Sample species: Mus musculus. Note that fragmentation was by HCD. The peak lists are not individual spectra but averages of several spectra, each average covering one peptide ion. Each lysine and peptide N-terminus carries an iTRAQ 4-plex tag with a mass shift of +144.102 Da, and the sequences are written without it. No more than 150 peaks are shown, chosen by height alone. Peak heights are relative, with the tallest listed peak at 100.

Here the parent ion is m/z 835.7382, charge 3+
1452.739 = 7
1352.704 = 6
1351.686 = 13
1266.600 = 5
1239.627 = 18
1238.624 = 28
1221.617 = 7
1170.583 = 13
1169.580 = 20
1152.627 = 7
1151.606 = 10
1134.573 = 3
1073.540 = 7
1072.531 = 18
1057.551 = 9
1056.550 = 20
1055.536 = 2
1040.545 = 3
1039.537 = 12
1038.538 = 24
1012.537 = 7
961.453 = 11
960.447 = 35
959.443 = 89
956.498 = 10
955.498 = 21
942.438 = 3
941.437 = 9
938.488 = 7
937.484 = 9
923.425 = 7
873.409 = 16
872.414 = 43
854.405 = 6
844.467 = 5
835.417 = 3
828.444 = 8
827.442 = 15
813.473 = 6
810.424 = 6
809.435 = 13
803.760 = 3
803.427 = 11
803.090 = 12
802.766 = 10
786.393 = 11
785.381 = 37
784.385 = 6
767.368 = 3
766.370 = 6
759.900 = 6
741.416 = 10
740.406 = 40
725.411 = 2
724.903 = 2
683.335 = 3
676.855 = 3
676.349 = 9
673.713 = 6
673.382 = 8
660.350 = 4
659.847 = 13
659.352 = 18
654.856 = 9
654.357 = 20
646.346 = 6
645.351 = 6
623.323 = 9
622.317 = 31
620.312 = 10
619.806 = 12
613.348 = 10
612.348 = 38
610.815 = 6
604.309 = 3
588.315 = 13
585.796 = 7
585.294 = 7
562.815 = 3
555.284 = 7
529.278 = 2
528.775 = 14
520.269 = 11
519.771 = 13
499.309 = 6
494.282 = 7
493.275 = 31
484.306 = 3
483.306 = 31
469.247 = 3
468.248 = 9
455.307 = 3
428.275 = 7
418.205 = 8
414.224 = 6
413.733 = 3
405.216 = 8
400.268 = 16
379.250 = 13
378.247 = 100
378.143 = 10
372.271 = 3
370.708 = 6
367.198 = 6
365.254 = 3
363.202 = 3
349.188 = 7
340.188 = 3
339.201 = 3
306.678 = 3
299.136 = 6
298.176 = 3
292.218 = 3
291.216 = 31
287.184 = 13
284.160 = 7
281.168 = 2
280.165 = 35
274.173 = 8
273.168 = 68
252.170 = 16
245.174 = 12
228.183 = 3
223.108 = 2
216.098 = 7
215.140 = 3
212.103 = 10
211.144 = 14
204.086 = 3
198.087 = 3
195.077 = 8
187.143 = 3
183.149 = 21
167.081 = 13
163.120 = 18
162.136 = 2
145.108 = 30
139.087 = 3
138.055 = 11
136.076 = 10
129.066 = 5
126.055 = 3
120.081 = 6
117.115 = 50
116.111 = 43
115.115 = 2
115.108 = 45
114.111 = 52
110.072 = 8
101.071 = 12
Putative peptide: QPLEQSQTIS(+79.97)PLSSYEDSK
Match probability: 99%
Also possible: none close
Mods: phosphorylation on S10
Chemical formula: C99[13C]6H170N25[15N]2O41P
Calculated monoisotopic mass: 2504.1927 Da
Share of listed intensity explained: 71%
Protein: Zinc finger protein 148 (Znf148, Q61624)
Protein positions: 403-421
Order not fixed by the main ion series: P2-L3, I9-S10
Peak identities: y1 = 291.216, y2 = 378.247, y3 = 493.275, y4 = 622.317, y5 = 785.381, y6 = 872.414, y7 = 959.443, y8 = 1072.531, y9 = 1169.580, y9 2+ = 585.294, b1 = 273.168, b3 = 483.306, b4 = 612.348, b5 = 740.406, b6 = 827.442, b7 = 955.498, b8 = 1056.550, y4-H2O = 604.309, y6-H2O = 854.405, y7-H2O = 941.437, y10-H3PO4 2+ = 619.806, y11-H3PO4 = 1351.686, y11-H3PO4 2+ = 676.349, y12-H3PO4 = 1452.739, b6-H2O = 809.435, b7-H2O = 937.484, b8-H2O = 1038.538, a1 = 245.174, a3 = 455.307, PL-CO internal = 183.149, TI-CO internal = 187.143, QS-H2O internal = 198.087, PL internal = 211.144, TI internal = 215.140, QS internal = 216.098, PLS-H2O internal = 280.165, PLS internal = 298.176, PLE internal = 340.188, IS(+79.97)P internal = 378.143, PLEQ internal = 468.248, PLEQS internal = 555.284, PLEQSQ internal = 683.335, immonium Q = 101.071, immonium Y = 136.076, intact tag = 145.108, reporter ion = 114.111, reporter ion = 115.108, reporter ion = 115.115, reporter ion = 116.111, reporter ion = 117.115, b1 isotope = 274.173, PLS-H2O internal isotope = 281.168, y1 isotope = 292.218, y2 isotope = 379.250, PLEQ internal isotope = 469.247, b3 isotope = 484.306, y3 isotope = 494.282, y9 2+ isotope = 585.796, b4 isotope = 613.348, y10-H3PO4 2+ isotope = 620.312, y4 isotope = 623.323, y11-H3PO4 2+ isotope = 676.855, b5 isotope = 741.416, y5 isotope = 786.393, b6 isotope = 828.444, y6 isotope = 873.409, b7-H2O isotope = 938.488, y7-H2O isotope = 942.438, b7 isotope = 956.498, y7 isotope = 960.447, y7 2nd isotope = 961.453, b8-H2O isotope = 1039.537, b8-H2O 2nd isotope = 1040.545, b8 isotope = 1057.551, y8 isotope = 1073.540, y9 isotope = 1170.583, y11-H3PO4 isotope = 1352.704